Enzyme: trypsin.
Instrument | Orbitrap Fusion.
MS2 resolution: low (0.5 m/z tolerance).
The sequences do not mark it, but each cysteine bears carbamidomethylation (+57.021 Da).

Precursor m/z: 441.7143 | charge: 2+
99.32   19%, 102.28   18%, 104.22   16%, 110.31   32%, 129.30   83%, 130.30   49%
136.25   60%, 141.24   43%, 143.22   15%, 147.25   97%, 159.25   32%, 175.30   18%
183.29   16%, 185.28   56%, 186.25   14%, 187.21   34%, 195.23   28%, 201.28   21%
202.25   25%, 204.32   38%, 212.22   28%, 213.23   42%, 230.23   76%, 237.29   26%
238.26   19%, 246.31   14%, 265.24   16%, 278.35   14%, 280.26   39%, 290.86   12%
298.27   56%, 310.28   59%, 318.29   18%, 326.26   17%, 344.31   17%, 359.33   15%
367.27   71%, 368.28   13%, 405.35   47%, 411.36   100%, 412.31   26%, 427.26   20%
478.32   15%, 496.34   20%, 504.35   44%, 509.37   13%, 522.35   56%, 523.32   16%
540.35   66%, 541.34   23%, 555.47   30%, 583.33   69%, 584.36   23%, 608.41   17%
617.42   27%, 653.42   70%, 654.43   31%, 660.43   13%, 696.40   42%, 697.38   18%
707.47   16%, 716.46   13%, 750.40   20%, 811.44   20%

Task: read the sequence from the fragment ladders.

With m/z 441.7143 and charge 2+, the precursor has a neutral mass of 881.414 Da.

Starting from water plus a proton (19.018), the y series reads from the C-terminus:
y1 147.25: +128.23 = K/Q
y2 204.32: +57.07 = G
y3 367.27: +162.95 = Y
y4 496.34: +129.07 = E
y5 583.33: +86.99 = S
y6 696.40: +113.07 = L/I
y7 811.44: +115.04 = D
From the end of the y ladder to the whole peptide (MH+): 70.98 = A

The spectrum is assigned to ADLSEYGK, calculated mass 881.413 Da. The mass differences alone cannot distinguish L from I or K from Q.

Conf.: very high
Peak assignments: y(1) (147.25) | y(2) (204.32) | y(3) (367.27) | y(4) (496.34) | y(5) (583.33) | y(6) (696.40) | y(7) (811.44) | b(2) (187.21) | y(4)-H2O (478.32) | a(2) (159.25) | a(4) (359.33) | immonium Y (136.25) | y(3) 13C (368.28) | y(5) 13C (584.36) | y(6) 13C (697.38)